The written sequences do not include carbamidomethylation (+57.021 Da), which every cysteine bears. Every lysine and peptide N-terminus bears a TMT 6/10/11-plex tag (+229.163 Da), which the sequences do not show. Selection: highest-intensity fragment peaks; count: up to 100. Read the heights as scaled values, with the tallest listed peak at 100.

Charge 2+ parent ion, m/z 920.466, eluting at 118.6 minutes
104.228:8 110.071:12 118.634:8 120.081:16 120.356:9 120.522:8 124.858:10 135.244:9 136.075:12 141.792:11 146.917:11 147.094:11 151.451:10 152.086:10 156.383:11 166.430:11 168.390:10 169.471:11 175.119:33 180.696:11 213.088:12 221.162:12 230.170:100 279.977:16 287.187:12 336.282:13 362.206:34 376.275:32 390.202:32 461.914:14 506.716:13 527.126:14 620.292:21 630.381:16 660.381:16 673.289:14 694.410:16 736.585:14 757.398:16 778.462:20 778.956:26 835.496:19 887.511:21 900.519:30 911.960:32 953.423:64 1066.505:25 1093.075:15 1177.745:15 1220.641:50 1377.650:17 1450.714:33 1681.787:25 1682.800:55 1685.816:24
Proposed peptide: CTEGFEINGPAFIR
Probability correct: 90%
Modified residues: only the fixed ones; Molecular formula: C79[13C]4H127N20[15N]O24S; Calculated monoisotopic mass: 1838.9188 Da; Explained intensity: 44%; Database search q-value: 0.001; From protein: Sushi domain-containing protein (CFH, A0ABI7ZF47); Location: 966-979; Species: Felis catus; Measured neutral mass: 1838.917 Da; Residues whose order the peaks leave open: T2-E3, G4-E6, G9-I13
Peaks accounted for: 175.119 [y1], 660.381 [y6], 887.511 [y8], 1220.641 [y11], 1450.714 [y13], 390.202 [b1], 620.292 [b3], 953.423 [b6], 1066.505 [b7], 757.398 [y7-NH3], 362.206 [a1], 911.960 [p-NH3++], 120.081 [imm F], 230.170 [intact tag]

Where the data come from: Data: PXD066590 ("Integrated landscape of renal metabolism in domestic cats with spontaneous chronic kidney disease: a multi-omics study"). Sample organism: Felis catus. The sample: material: kidney medulla. Digest: trypsin. Spectrometer: Orbitrap Fusion Lumos.